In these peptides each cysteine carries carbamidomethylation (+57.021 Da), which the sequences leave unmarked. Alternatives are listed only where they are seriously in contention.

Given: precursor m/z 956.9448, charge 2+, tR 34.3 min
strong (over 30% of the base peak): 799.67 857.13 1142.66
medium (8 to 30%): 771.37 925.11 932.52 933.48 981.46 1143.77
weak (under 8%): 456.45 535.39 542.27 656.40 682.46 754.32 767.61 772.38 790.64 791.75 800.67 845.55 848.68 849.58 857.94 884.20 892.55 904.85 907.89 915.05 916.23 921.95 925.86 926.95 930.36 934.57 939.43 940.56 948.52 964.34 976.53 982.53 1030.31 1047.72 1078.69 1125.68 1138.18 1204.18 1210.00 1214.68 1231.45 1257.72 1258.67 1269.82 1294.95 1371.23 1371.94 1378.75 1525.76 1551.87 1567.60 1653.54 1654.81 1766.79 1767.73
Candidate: AEDPENDPISYM(ox)FQLK [probable]
Modified residues: oxidation on M12 | Molecular formula: C84H125N19O30S | Explained intensity: 72% | Backbone bonds with an ion: 11 of 15
Fragment ions: y13^2+ (799.67); y14^2+ (857.13); y9 (1142.66); y7 (932.52); b7 (771.37); y9 isotope (1143.77); b9 (981.46); y7 isotope (933.48); y5 (682.46); b7-17 (754.32); b7 isotope (772.38); b9 isotope (982.53); y10 (1257.72); y6 (845.55); b11 (1231.45); y10 isotope (1258.67); b6 (656.40); b5 (542.27); b12 (1378.75); y9-17 (1125.68); b15 (1766.79); b13 (1525.76); y4 (535.39)

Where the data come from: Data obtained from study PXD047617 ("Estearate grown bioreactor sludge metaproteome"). Conditions of this sample: organism: bioreactor sludge metagenome; material: anaerobic bioreactor sludge; extract: SDS-PAGE gel fraction, trypsin digest; method: nanoLC-MS/MS, LTQ-Orbitrap. Proteins were proteolysed with trypsin. Fragmentation technique: CID. Fragment tolerance: 0.5 m/z.